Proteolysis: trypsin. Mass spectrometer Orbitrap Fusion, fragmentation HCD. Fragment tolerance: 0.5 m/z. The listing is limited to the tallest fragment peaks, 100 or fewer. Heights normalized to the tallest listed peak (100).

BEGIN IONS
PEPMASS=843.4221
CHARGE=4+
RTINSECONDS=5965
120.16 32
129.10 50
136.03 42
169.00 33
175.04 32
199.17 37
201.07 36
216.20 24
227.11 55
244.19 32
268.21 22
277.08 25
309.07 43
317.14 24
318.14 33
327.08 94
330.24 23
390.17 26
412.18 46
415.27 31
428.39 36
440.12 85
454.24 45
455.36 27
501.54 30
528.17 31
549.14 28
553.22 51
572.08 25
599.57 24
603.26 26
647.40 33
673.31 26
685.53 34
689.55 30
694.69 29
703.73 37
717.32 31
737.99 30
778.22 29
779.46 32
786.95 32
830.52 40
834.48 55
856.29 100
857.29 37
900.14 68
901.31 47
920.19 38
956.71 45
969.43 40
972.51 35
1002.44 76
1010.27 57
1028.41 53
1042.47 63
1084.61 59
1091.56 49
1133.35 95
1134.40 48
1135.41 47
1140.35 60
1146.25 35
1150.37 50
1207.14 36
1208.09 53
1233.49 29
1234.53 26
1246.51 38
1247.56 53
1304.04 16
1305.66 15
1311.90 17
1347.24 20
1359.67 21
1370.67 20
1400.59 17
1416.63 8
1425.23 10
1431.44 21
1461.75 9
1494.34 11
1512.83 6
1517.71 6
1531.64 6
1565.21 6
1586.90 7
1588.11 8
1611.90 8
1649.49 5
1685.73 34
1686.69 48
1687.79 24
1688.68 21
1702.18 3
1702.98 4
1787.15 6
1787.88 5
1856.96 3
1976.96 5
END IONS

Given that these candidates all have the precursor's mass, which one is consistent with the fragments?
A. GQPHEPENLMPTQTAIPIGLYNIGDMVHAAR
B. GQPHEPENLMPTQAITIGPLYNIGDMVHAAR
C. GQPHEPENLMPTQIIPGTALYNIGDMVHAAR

C - GQPHEPENLMPTQIIPGTALYNIGDMVHAAR. Matched b and y ions: 17 for A, 16 for B and 21 for C.

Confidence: 0.99
Fragment matches:
* 136.03 = imm Y
* 175.04 = y_1
* 277.08 = y_5^2
* 317.14 = y_3
* 454.24 = y_4
* 549.14 = b_5
* 553.22 = y_5
* 786.95 = b_14^2
* 856.29 = y_8
* 857.29 = y_8 iso1
* 900.14 = y_17^2
* 920.19 = b_17^2
* 956.71 = y_18^2
* 969.43 = y_9
* 1002.44 = b_9
* 1133.35 = b_10
* 1134.40 = b_10 iso1
* 1246.51 = y_11
* 1359.67 = y_12
* 1400.59 = b_26-H2O^2
* 1431.44 = a_13
* 1531.64 = y_14
* 1685.73 = y_16 or b_15